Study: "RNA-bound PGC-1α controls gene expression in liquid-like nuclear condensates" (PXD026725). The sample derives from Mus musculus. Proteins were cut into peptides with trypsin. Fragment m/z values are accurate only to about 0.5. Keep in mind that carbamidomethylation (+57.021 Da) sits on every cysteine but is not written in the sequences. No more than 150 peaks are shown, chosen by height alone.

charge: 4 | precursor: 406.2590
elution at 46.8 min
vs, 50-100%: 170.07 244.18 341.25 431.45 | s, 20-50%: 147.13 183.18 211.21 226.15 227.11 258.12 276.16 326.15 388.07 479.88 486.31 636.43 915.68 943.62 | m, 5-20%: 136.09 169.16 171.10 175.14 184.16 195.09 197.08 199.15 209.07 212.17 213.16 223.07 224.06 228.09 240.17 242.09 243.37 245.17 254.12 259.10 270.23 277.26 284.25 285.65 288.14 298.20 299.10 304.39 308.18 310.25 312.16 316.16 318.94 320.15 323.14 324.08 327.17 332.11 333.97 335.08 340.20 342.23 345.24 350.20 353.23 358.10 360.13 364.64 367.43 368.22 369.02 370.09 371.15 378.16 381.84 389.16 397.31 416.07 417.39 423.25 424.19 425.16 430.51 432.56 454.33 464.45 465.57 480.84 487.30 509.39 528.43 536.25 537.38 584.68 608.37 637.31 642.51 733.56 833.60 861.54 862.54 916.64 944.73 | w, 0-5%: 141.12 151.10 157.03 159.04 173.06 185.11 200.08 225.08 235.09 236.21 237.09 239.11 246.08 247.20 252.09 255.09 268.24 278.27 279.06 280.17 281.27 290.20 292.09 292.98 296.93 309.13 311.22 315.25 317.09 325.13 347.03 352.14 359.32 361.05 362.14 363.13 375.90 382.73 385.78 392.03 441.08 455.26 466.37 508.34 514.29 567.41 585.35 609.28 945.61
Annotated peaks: y1 +K at 147.13; y2 +P at 244.18; y3 +P at 341.25; y4 +I at 454.33; y5 +L at 567.41; b2 +PK at 226.15; b8 at 861.54; b8++ at 431.45; b9++ +P at 479.88; b10++ +P at 528.43; b8 isotope at 862.54
Possible sequences:
1. PKPSRPVVPPLIPPK [confident, 99%]
Modified residues: none | Precursor error: -0.6 ppm | Matched intensity: 22% | Cleavages seen: 8 of 14 | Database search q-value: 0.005 | Observed mass: 1621.007 Da | Order taken from the database: P1-K2, P3-V8